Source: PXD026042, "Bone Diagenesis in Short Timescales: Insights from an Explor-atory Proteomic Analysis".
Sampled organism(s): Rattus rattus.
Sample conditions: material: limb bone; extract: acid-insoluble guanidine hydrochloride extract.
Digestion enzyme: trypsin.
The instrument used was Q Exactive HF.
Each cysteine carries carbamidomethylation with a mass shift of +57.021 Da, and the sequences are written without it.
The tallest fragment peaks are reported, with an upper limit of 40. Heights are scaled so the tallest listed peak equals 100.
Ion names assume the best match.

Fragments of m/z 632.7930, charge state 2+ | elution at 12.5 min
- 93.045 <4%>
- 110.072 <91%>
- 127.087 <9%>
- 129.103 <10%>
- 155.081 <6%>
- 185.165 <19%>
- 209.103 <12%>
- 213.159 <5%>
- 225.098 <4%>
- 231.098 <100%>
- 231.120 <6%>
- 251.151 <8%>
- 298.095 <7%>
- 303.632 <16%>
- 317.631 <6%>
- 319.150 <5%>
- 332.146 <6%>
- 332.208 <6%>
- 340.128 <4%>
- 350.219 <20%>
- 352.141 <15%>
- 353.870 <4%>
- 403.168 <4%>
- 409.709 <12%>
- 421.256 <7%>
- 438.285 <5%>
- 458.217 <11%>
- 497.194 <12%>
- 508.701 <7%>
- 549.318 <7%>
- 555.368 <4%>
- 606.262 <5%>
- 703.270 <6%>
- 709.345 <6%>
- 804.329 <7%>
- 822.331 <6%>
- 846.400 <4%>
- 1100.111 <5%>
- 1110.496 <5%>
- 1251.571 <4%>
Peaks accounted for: y2 +PD at 231.098, y3 +T at 332.146, b2 +VL at 213.159, b3 +H at 350.219, b4 +A at 421.256, b5 +Q at 549.318, b6 +C at 709.345, b7 +H at 846.400, b3-18 at 332.208, b8-18^2+ at 458.217, a2 at 185.165, internal-HA at 209.103, internal-HS at 225.098, internal-LH at 251.151, internal-CH at 298.095, internal-HAQC at 497.194, Imm-H at 110.072
Sequence: VLHAQCHSTPD
Conf.: near certain
Not ruled out: none
Calculated mass: 1263.5666 Da
Protein match: Alpha-2-HS-glycoprotein (Ahsg, P24090)
Precursor neutral mass: 1263.571 Da
Stretches of unproven order: V1-L2, P10-D11